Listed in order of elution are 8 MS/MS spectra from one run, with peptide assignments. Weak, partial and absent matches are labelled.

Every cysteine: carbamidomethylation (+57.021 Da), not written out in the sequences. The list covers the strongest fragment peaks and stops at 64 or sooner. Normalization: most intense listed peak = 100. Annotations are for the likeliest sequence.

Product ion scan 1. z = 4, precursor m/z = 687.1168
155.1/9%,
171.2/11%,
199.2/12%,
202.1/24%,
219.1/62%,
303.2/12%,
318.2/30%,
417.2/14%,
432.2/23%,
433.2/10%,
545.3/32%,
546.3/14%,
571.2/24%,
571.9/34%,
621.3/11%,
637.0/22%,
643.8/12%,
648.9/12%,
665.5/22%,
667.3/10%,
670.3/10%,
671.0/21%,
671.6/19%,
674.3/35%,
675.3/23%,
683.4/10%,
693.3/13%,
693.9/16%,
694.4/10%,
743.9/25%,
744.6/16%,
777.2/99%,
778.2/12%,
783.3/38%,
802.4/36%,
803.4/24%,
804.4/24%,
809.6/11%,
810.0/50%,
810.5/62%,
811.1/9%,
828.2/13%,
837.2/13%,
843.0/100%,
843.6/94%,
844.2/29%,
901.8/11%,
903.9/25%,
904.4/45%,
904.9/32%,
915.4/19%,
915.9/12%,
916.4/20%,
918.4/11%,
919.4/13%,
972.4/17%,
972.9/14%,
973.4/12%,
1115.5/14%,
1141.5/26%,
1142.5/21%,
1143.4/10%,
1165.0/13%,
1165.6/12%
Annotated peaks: y3 (303.2), y4 (432.2), y5 (545.3), y6 (674.3), y7 (802.4), y10 (1141.5), y16++ (904.4), y22+++ (810.0), y23+++ (843.0), b2 (219.1), b3 (318.2), b4 (417.2), b7-H2O (670.3), b8-H2O (783.3), b12-H2O++ (643.8), y8 or b17++ (915.4), y17++ or b18++ (972.4), y5 isotope (546.3), y7 isotope (803.4), y10 isotope (1142.5)
Candidate sequences:
1. AM[Oxidation]VVVGDLHPLRDALPELQELEAGR at M+1 - 0.70
2. AM[Oxidation]VVVGDLHPLRDALPELQ[Deamidated]ELEAGR - 0.25
A deamidated peptide is hard to tell from a heavier isotope of the unmodified one.
Protein match: Ribosome biogenesis protein SLX9 homolog (Slx9, P58468) | Position in protein: 125-149 | Neutral mass: 2744.438 Da (M+1 peak)

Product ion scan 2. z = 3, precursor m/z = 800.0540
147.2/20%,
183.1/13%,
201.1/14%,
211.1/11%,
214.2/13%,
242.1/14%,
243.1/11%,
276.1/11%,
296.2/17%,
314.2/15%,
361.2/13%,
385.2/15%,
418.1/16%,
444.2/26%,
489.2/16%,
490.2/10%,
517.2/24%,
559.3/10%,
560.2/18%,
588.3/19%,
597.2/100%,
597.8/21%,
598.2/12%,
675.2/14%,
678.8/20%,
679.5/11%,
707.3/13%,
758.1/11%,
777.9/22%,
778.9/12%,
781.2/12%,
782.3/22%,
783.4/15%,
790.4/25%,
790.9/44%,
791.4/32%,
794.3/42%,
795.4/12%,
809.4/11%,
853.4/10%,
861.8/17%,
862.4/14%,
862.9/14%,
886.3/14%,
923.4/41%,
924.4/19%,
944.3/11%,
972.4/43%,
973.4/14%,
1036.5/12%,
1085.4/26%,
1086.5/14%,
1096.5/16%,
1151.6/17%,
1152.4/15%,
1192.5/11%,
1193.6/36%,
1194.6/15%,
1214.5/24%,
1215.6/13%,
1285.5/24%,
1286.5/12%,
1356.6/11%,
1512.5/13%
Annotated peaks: y1 (147.2), y3 (361.2), y4 (489.2), y6 (707.3), y8 (923.4), y9 (1036.5), y10 (1151.6), y15++ (861.8), b3 (276.1), b5 (418.1), b6 (517.2), b7 (588.3), b8 (675.2), b11 (972.4), y2-H2O (242.1), y5 or a7 (560.2), y8 isotope (924.4), b11 isotope (973.4), y10 isotope (1152.4)
Candidate sequences:
1. AGM[Oxidation]AAVASPISNCDLESFAQTLK at M+1 - 0.99
Formula: C101H165N27O36S2 | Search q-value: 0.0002 | Protein match: Long-chain fatty acid transport protein 4 (Slc27a4, Q91VE0) | Position in protein: 548-570 | Neutral mass: 2397.140 Da (M+1 peak)

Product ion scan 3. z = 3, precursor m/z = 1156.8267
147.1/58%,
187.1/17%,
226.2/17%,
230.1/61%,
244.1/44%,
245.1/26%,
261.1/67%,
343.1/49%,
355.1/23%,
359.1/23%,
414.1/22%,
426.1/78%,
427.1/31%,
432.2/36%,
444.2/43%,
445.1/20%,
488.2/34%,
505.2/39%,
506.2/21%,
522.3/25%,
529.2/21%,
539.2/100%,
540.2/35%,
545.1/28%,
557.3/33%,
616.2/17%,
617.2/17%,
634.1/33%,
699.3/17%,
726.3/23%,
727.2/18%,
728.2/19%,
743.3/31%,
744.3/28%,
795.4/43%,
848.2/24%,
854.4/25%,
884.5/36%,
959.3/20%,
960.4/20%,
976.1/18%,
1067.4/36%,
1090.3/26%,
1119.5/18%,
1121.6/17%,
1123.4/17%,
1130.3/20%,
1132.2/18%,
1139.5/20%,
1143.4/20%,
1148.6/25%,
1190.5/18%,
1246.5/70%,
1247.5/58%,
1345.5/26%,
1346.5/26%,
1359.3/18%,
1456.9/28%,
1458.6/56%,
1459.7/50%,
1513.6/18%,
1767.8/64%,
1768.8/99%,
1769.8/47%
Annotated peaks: y1 (147.1), y2 (261.1), y4 (505.2), y5 (634.1), y7 (848.2), b2 (230.1), b3 (343.1), b4 (444.2), b5 (557.3), b6 (743.3), b19++ (1090.3), b21++ (1190.5), b22++ (1246.5), y2-NH3 (244.1), y4-NH3 (488.2), y5-H2O (616.2), b4-H2O (426.1), b6-NH3 (726.3), b24-H2O++ (1359.3), y8-NH3 or y16++ (959.3), b4-H2O isotope (427.1)
Candidate sequences:
1. DNLTLWTSDM[Oxidation]QGDGEEQNKEALQDVEDENQ at M+1 - 0.70
2. DNLTLWTSDM[Oxidation]QGDGEEQN[Deamidated]KEALQDVEDENQ - 0.10
Neutral mass: 3467.458 Da (M+1 peak)

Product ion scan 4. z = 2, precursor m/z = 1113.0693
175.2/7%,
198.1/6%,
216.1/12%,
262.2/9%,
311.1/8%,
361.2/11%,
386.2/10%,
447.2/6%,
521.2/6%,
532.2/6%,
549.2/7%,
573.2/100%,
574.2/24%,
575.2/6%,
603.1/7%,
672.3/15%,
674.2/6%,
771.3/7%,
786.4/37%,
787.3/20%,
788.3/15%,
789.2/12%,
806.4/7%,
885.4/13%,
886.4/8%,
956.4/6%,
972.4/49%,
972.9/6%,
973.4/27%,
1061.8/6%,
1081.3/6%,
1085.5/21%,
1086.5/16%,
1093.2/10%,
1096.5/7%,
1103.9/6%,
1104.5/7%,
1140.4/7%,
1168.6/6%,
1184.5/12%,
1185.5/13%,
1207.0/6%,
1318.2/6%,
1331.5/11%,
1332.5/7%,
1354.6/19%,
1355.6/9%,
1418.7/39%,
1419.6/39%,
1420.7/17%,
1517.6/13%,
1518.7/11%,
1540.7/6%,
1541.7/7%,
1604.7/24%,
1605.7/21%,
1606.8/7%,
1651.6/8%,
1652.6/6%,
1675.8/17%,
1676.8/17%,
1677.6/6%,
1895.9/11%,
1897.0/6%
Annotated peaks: y1 (175.2), y2 (262.2), y3 (361.2), y5 (573.2), y6 (672.3), y7 (786.4), y8 (885.4), y9 (972.4), y10 (1085.5), y11 (1184.5), y12 (1331.5), y13 (1418.7), y14 (1517.6), y15 (1604.7), y16 (1675.8), y18 (1895.9), b2 (216.1), b4 (386.2), b5 (549.2), b8 (806.4), b2-H2O (198.1), b3-H2O (311.1), b5-NH3 (532.2), b6-NH3 (603.1), a5 (521.2), y5 isotope (574.2), y7 isotope (787.3), y8 isotope (886.4), y10 isotope (1086.5), y12 isotope (1332.5), y13 isotope (1419.6), y14 isotope (1518.7), y15 isotope (1605.7), y16 isotope (1676.8), y18 isotope (1897.0)
Candidate sequences:
1. NTIGYASVSM[Oxidation]VLSVNVPDVSR at M+1 - 0.99
Formula: C95H158N26O33S | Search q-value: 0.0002 | Protein match: Peroxidasin homolog (Pxdn, Q3UQ28) | Position in protein: 595-615 | Neutral mass: 2224.124 Da (M+1 peak)

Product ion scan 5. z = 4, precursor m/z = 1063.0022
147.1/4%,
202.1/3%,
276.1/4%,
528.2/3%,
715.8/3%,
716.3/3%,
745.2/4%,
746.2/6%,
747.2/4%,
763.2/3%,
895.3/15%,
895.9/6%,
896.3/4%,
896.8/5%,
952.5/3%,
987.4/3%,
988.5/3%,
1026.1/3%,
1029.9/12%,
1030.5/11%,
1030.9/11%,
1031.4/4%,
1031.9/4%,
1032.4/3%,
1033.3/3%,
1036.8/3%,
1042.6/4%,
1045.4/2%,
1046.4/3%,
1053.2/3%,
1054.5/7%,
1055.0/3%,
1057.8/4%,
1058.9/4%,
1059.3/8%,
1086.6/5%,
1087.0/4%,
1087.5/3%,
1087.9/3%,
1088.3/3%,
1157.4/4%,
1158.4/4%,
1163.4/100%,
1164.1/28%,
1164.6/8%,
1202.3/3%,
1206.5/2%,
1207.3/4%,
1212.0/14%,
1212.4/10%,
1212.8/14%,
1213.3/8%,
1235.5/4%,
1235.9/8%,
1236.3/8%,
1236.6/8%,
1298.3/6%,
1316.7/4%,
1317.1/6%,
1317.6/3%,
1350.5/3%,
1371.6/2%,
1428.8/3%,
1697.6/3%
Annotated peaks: y2 (276.1), y12 (1316.7), y16++ (895.3), y19++ (1029.9), y20++ (1086.6), y22++ (1207.3), y30+++ (1163.4), y31+++ (1212.0), y32+++ (1235.9), b2 (202.1), b8 (763.2), b10 (988.5), y11-NH3 (1212.8), b6-NH3 (528.2), b8-H2O (745.2), b8-NH3 (746.2), b21-H2O++ (1164.1), b8-NH3 isotope (747.2)
Candidate sequences:
1. SNTGGQAFPQCVFDHW[Trp->Kynurenin]QILPGDPFDNSSRPSQVVAETR - 0.35
Neutral mass: 4247.980 Da

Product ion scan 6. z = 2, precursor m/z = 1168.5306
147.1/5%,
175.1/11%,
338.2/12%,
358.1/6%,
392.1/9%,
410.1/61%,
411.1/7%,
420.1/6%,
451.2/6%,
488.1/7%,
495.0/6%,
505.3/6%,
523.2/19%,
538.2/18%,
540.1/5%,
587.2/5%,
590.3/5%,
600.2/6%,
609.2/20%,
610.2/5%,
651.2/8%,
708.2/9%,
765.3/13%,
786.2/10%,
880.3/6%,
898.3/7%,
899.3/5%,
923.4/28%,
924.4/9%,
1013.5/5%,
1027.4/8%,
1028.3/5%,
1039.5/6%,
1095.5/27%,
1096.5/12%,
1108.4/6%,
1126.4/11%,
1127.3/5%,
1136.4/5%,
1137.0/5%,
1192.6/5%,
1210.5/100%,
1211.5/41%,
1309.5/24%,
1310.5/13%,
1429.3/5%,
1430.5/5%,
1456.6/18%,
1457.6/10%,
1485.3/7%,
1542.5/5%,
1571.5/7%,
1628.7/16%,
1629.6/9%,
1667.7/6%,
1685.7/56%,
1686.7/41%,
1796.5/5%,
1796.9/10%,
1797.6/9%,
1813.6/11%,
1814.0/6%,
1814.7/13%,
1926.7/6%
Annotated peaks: y1 (175.1), y2 (338.2), y3 (451.2), y4 (538.2), y5 (609.2), y9 (923.4), y11 (1095.5), y12 (1210.5), y13 (1309.5), y14 (1456.6), y15++ (786.2), y16 (1628.7), y17 (1685.7), y18 (1813.6), y19 (1926.7), b3 (410.1), b4 (523.2), b5 (651.2), b8 (880.3), b9 (1027.4), b10 (1126.4), b15 (1571.5), y12-H2O (1192.6), y17-H2O (1667.7), y18-H2O++ (898.3), b3-H2O (392.1), b4-H2O (505.3), b10-H2O (1108.4), a4 (495.0), b6 or y6 (708.2), b7 or y7 (765.3), b3 isotope (411.1), y5 isotope (610.2), y9 isotope (924.4), b9 isotope (1028.3), y11 isotope (1096.5), b10 isotope (1127.3), y12 isotope (1211.5), y13 isotope (1310.5), y14 isotope (1457.6), y16 isotope (1629.6), y17 isotope (1686.7)
Candidate sequences:
1. DFM[Oxidation]IQGGDFVN[Deamidated]GDGTGVASIYR - 0.90
Formula: C101H150N26O36S | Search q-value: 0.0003 | Neutral mass: 2335.047 Da

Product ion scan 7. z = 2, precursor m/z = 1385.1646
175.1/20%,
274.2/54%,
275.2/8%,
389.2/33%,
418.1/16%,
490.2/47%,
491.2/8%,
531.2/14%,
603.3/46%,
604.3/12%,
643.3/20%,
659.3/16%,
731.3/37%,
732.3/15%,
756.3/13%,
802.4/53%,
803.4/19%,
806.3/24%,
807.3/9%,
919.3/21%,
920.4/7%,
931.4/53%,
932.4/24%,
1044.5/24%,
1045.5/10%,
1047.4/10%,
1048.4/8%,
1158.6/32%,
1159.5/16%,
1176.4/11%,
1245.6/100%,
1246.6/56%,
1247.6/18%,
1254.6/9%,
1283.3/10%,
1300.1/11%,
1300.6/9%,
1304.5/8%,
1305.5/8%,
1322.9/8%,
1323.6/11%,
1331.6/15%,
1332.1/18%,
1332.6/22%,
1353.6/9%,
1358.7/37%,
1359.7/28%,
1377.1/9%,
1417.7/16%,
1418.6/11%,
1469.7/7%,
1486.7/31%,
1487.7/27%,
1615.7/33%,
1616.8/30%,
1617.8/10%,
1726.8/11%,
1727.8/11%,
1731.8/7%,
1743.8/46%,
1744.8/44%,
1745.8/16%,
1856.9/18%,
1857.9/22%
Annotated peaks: y1 (175.1), y2 (274.2), y3 (389.2), y4 (490.2), y5 (603.3), y6 (731.3), y7 (802.4), y8 (931.4), y9 (1044.5), y10 (1158.6), y11 (1245.6), y12 (1358.7), y13 (1486.7), y14 (1615.7), y15 (1743.8), y16 (1856.9), y13-NH3 (1469.7), y15-NH3 (1726.8), precursor-NH3++ (1377.1), y7 isotope (803.4), y8 isotope (932.4), y9 isotope (1045.5), y10 isotope (1159.5), y11 isotope (1246.6), y12 isotope (1359.7), y13 isotope (1487.7), y14 isotope (1616.8), y15-NH3 isotope (1727.8), y15 isotope (1744.8), y16 isotope (1857.9)
Candidate sequences:
1. YCGQLQM[Dioxidation]IQEQISNLEAQITDVR - 0.90
Formula: C115H189N33O42S2 | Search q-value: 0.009 | Protein match: Keratin, type I cytoskeletal 9 (KRT9, P35527) | Position in protein: 405-427 | Neutral mass: 2768.315 Da

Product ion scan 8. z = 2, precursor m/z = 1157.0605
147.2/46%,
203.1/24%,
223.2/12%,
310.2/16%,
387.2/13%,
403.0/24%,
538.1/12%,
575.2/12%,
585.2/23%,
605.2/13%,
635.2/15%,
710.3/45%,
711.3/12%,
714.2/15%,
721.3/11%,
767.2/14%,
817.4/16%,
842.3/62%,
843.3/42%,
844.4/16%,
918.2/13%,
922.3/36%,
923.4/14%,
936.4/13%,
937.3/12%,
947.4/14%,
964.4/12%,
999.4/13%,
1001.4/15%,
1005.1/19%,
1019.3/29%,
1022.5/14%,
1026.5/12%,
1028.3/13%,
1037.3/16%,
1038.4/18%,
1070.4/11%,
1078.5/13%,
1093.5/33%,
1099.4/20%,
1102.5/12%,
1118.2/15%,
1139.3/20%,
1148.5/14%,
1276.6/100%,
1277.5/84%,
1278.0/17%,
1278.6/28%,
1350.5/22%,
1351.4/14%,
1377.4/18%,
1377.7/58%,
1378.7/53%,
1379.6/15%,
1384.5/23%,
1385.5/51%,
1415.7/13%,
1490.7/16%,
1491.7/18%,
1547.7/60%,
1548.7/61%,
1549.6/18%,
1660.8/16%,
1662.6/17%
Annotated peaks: y1 (147.2), y6 (710.3), y8 (922.3), y10 (1078.5), y12 (1276.6), y13 (1377.7), y14 (1490.7), y15 (1547.7), y16 (1660.8), b4 (403.0), b9 (936.4), b10 (1037.3), b6-H2O (635.2), b9-H2O (918.2), b10-H2O (1019.3), a5 (538.1), y6 isotope (711.3), y8 isotope (923.4), y12 isotope (1277.5), y13 isotope (1378.7), y14 isotope (1491.7), y15 isotope (1548.7)
Candidate sequences:
1. DGN[Deamidated]DYSLGLTPTGVLVFEGETK - 0.90
Formula: C102H157N23O38 | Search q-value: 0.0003 | Protein match: Band 4.1-like protein 5 (Epb41l5, Q8BGS1) | Position in protein: 241-262 | Neutral mass: 2312.106 Da

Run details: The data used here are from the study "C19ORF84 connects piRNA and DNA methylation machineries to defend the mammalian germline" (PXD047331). Taxonomy: Mus musculus. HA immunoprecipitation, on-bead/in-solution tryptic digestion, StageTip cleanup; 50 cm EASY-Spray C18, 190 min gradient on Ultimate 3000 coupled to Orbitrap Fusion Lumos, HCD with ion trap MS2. Peptides were generated by digestion with trypsin. The instrument in this experiment was Orbitrap Fusion Lumos; ions were fragmented by HCD. Fragment m/z values are accurate only to about 0.5.